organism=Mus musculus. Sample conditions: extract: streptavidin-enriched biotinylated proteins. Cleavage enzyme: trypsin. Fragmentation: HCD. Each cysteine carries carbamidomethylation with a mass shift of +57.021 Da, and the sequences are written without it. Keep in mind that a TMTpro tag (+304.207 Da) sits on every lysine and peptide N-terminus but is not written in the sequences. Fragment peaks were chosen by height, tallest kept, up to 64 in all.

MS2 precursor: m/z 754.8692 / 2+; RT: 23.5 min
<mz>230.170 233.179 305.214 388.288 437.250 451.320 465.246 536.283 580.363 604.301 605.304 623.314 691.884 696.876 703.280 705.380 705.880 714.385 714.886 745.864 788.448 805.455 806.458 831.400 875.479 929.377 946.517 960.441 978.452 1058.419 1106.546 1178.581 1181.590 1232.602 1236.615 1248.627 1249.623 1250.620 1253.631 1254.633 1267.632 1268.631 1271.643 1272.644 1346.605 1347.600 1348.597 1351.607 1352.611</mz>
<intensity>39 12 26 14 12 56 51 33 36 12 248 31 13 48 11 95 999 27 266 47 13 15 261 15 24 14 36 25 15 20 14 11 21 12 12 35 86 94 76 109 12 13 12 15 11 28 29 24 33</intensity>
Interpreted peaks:
- whole tag, 305.21
- a1+, 437.25
- y1+, 451.32
- b1+, 465.25
- b2+, 536.28
- y2+, 580.36
- b3-H3PO4+, 605.30
- b3+, 703.28
- p-H3PO4++, 705.88
- p-H2O++, 745.86
- y4-H2O+, 788.45
- y4+, 806.46
- b5-H3PO4+, 831.40
- y5-H3PO4+, 875.48
- b5+, 929.38
- y6-H3PO4+, 946.52
- b6-H3PO4+, 960.44
- b6+, 1058.42
Suggested sequence: CAS(ph)PEEK, high
Modified residues: phosphorylation on S3; Molecular formula: C48[13C]14H104N11[15N]4O23PS; Calculated monoisotopic mass: 1507.7239 Da; Precursor error: -0.0 ppm; Cleavages seen: 5 of 6; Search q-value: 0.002; From protein: Microtubule-associated protein 1B (Map1b, P14873); Protein positions: 1305-1311; Protein's organism: Mus musculus; Termini: one end was not made by the enzyme